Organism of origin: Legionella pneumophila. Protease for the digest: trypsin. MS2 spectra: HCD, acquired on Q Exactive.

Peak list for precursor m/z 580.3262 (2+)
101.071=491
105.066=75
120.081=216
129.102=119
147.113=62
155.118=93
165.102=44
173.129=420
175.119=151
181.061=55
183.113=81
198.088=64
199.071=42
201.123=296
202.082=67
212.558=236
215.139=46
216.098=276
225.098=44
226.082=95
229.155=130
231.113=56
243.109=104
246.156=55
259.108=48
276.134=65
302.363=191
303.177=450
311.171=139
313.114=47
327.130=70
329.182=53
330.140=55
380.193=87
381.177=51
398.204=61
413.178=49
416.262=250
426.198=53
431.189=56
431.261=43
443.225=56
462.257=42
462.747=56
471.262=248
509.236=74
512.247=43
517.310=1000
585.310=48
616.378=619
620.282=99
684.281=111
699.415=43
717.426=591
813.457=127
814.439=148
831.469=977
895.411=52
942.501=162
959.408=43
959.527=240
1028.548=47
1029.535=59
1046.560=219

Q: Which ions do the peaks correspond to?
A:
| m/z | ion |
|---|---|
| 517.310 | y5 |
| 831.469 | y8 |
| 616.378 | y6 |
| 717.426 | y7 |
| 101.071 | immonium Q |
| 303.177 | y3 |
| 173.129 | a2 |
| 201.123 | b2 |
| 216.098 | SQ internal |
| 416.262 | y4 |
| 471.262 | y9-H2O^2+ |
| 959.527 | y9 |
| 1046.560 | y10 |
| 942.501 | y9-NH3 |
| 175.119 | y1 |
| 814.439 | y8-NH3 |
| 311.171 | b3-H2O |
| 813.457 | y8-H2O |
| 243.109 | QN internal |
| 183.113 | b2-H2O |
| 198.088 | SQ-H2O internal |
| 1029.535 | y10-NH3 |
| 431.189 | SQNT internal |
| 443.225 | b4 |
| 330.140 | SQN internal |
| 246.156 | y2 |
| 426.198 | b4-NH3 |
| 329.182 | b3 |
| 1028.548 | y10-H2O |
| 215.139 | TI internal |
| 699.415 | y7-H2O |

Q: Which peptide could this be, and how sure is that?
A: LSQNTVTIGAR
Confidence in the match: 0.99
Other contenders: none

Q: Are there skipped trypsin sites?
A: Missed cleavages: none.

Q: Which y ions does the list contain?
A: y1, y2, y3, y4, y5, y6, y7, y8, y9 and y10.